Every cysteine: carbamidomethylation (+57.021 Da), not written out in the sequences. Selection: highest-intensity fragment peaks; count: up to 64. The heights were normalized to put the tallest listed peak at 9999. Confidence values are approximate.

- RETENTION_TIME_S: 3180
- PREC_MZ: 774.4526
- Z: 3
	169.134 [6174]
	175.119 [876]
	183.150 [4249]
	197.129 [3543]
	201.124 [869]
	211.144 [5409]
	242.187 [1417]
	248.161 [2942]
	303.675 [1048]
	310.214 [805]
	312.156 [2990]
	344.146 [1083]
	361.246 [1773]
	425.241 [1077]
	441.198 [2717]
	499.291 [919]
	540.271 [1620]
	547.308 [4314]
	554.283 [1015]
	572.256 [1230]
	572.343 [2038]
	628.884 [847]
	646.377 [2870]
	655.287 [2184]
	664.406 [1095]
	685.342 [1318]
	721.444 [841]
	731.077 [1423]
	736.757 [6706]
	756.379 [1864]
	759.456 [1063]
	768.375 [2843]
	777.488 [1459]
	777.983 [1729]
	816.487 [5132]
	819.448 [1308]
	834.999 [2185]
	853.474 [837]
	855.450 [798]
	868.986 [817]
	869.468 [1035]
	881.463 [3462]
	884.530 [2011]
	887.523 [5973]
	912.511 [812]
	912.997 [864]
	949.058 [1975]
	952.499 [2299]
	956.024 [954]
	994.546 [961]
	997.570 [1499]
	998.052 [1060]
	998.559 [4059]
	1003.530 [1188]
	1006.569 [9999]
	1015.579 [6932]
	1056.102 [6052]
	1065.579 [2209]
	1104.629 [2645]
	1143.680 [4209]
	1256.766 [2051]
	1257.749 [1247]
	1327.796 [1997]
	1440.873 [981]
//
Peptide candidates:
#1 LPVDEVDLLALKQAGLVGELTK | almost certain, 99%
Modifications: none | Calculated mass: 2320.3254 Da | Matched intensity: 85% | Neutral mass: 2320.336 Da | Residues the ladder does not order: G18-E19, T21-K22
Fragment annotation:
y2 248.161
y3 361.246
y5 547.308
y6 646.377
y7 759.456
y8 816.487
y9 887.523
y10 1015.579
y11 1143.680
y11++ 572.343
y12 1256.766
y12++ 628.884
y13 1327.796
y13++ 664.406
y14 1440.873
y15++ 777.488
y16++ 834.999
y17++ 884.530
y18++ 949.058
y19++ 1006.569
y20++ 1056.102
y21++ 1104.629
y21+++ 736.757
b2 211.144
b3 310.214
b4 425.241
b5 554.283
b7 768.375
b8 881.463
b9 994.546
b10 1065.579
y10-H2O 997.570
y10-NH3 998.559
y10-H2O++ 499.291
y19-NH3++ 998.052
a2 183.150
a8 853.474
internal PV-CO 169.134
internal PV 197.129
internal LK 242.187
internal PVD 312.156
internal VDE 344.146
internal PVDE 441.198
internal PVDEV 540.271
y15++ 13C 777.983

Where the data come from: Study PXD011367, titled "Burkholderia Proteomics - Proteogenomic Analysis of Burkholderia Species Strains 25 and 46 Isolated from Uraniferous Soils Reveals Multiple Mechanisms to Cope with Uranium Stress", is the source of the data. Source species: Burkholderia sp. H5.7(2011). Proteins were proteolysed with trypsin. The spectra were recorded on Q Exactive.